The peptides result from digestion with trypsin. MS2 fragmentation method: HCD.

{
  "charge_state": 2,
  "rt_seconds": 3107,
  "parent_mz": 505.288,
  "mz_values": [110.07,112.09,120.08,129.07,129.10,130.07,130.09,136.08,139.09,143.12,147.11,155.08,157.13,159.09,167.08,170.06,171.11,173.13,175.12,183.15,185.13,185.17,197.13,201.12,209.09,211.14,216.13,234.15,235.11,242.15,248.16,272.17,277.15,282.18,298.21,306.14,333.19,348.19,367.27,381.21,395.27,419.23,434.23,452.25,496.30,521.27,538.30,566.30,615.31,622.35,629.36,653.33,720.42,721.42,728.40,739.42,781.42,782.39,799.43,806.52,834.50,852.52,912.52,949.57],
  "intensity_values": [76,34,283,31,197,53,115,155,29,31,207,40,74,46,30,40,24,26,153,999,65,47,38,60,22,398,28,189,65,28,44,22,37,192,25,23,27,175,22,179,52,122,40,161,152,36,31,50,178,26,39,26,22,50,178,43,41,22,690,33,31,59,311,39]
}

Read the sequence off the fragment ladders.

Since the precursor at m/z 505.288 has charge 2+, its neutral mass is 1008.561 Da.

y ladder, read from the C-terminal end, beginning with water plus a proton (19.018):
y1 147.11: +128.09 = K
y2 234.15: +87.04 = S
y3 381.21: +147.06 = F
y4 452.25: +71.04 = A
y5 615.31: +163.06 = Y
y6 728.40: +113.09 = L/I
y7 799.43: +71.03 = A
y8 912.52: +113.09 = L/I
Spacing between the final y ion and MH+: 97.05 = P

Series: b; read from: N-terminus; start: a proton (1.007):
b2 211.14: +210.13 = possibly L/I + P (order not shown)
b3 282.18: +71.04 = A
b4 395.27: +113.09 = L/I
b6 629.36: +234.09 = possibly A + Y, or F + S (order not shown)
Last b -> MH+ - H2O (whole peptide): 362.20 = a gap, not read here

The matching peptide is PLALYAFSK; 1008.564 Da is its calculated mass. Caveat: nothing in these steps tells L from I.

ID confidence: confident
Ion assignments: 120.08 immonium F; 129.10 y1-H2O; 130.09 y1-NH3; 136.08 immonium Y; 147.11 y1; 157.13 internal LA-CO; 183.15 a2; 185.13 internal LA; 211.14 b2; 216.13 y2-H2O; 234.15 y2; 235.11 internal YA; 277.15 internal LY; 282.18 b3; 298.21 internal LAL; 306.14 internal AFS; 348.19 internal ALY; 367.27 a4; 381.21 y3; 395.27 b4; 419.23 internal ALYA; 452.25 y4; 615.31 y5; 629.36 b6; 728.40 y6; 781.42 y7-H2O; 799.43 y7; 912.52 y8